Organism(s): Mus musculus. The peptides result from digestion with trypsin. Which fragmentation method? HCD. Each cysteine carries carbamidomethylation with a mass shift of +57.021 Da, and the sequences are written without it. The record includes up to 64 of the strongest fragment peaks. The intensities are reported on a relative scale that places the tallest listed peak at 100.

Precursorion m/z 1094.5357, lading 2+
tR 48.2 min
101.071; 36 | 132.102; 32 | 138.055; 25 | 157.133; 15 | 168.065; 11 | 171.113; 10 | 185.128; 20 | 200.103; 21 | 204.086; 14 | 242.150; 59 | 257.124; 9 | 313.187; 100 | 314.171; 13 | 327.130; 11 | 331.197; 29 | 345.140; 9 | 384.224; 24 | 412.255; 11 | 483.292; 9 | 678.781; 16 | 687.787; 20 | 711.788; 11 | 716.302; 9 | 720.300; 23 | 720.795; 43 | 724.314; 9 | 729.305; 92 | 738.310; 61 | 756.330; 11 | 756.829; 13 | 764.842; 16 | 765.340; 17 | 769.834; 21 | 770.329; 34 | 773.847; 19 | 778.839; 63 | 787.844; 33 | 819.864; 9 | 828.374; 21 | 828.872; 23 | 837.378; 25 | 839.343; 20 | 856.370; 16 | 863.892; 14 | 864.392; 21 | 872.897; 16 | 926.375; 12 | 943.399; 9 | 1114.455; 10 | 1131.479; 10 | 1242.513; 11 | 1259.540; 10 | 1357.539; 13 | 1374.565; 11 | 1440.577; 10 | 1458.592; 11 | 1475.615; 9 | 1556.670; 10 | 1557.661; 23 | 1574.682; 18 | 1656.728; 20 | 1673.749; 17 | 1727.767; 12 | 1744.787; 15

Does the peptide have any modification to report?
No reportable modification.

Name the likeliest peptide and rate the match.
QQNSHGGFSSTQDTVVALQAL
How sure: secure, 99%

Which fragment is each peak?
y1: 132.102
y3: 331.197
b2: 257.124
b8: 856.370
b9: 943.399
b11: 1131.479
b12: 1259.540
b13: 1374.565
b13++: 687.787
b14: 1475.615
b14++: 738.310
b15: 1574.682
b15++: 787.844
b16: 1673.749
b16++: 837.378
b17: 1744.787
b17++: 872.897
y2-H2O: 185.128
y3-H2O: 313.187
y3-NH3: 314.171
b8-NH3: 839.343
b9-NH3: 926.375
b11-NH3: 1114.455
b12-NH3: 1242.513
b13-NH3: 1357.539
b13-H2O++: 678.781
b14-NH3: 1458.592
b14-H2O++: 729.305
b15-H2O: 1556.670
b15-NH3: 1557.661
b15-H2O++: 778.839
b16-NH3: 1656.728
b16-H2O++: 828.374
b16-NH3++: 828.872
b17-NH3: 1727.767
b17-H2O++: 863.892
b17-NH3++: 864.392
a1: 101.071
int. VA: 171.113
int. QA: 200.103
int. LQ: 242.150
int. TQD-H2O: 327.130
int. TQD: 345.140
int. ALQA: 384.224
int. VALQ: 412.255

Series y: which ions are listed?
y1 and y3.

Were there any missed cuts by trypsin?
Missed cleavages: none.

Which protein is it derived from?
Pregnancy zone protein (Pzp, Q61838), residues 1259 to 1279.